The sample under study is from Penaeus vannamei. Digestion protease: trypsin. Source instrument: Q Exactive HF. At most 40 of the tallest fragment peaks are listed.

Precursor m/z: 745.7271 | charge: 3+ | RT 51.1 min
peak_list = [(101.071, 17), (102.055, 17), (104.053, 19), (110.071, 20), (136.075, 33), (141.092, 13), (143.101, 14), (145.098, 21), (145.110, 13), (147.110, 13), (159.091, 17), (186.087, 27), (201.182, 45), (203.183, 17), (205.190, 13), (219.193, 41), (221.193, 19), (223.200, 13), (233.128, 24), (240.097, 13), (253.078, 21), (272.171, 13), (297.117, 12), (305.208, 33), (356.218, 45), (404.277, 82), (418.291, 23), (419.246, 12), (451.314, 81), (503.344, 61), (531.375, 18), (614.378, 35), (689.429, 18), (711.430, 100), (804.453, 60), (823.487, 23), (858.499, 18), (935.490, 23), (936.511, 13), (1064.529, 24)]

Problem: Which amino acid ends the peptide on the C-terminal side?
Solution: Lysine, symbol K.

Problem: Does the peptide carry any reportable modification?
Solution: Yes, an iTRAQ 8-plex tag on the N-terminus and an iTRAQ 8-plex tag on K13.

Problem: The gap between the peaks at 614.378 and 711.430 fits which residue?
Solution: The spacing of 97.052 matches proline (P), whose residue mass is 97.053.

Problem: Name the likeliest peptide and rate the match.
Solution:
#1 (+304.21)-VVWDMEQGQFPYK(+304.21), 99%

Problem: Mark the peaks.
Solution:
101.07 imm. Q
102.06 imm. E
104.05 imm. M
136.08 imm. Y
159.09 imm. W
186.09 internal-QG
305.21 intact tag
356.22 y3^2
404.28 b1
451.31 y1
503.34 b2
614.38 y2
689.43 b3
711.43 y3
804.45 b4
858.50 y4
935.49 b5
1064.53 b6

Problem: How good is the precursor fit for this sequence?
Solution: Calculated m/z 745.7291 implies an error of -2.7 ppm.

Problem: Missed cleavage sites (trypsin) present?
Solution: Zero missed sites.